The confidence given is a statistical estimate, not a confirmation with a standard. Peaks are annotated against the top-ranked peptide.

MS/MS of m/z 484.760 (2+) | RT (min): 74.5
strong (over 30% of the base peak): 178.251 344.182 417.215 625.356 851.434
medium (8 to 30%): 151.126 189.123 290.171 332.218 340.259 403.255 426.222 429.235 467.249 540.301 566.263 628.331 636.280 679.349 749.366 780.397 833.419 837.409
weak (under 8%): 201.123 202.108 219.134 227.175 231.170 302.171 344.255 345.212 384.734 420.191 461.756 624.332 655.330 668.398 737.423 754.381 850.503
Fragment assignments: y2 +AV (189.123); y3 +T (290.171); y4 +I (403.255); y7 +FGM(ox) (754.381); b5 (566.263); b6 +I (679.349); b7 +T (780.397); b8 +A (851.434); b8-18 (833.419)
Match: TLFGM(ox)ITAV
Confidence: 99%
Modified residues: oxidation on M5
Chemical formula: C44H73N9O13S
Calculated mass: 967.5049 Da
Bond coverage: 5 of 8
Neutral mass: 967.505 Da
Residues whose order the peaks leave open: T1-L2, F3-M5
Likely co-fragmented peptide: SLLDPVPEV [z=2] - b2 (201.123); y3 (344.182); b4 (429.235); y5 (540.301); b6 (625.356); y6 (655.330)

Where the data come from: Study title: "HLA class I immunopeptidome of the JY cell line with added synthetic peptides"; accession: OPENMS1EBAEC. Species sampled: Homo sapiens. The sample: strain: JY cell line. Digestion enzyme: none used. The experiment used CID for fragmentation.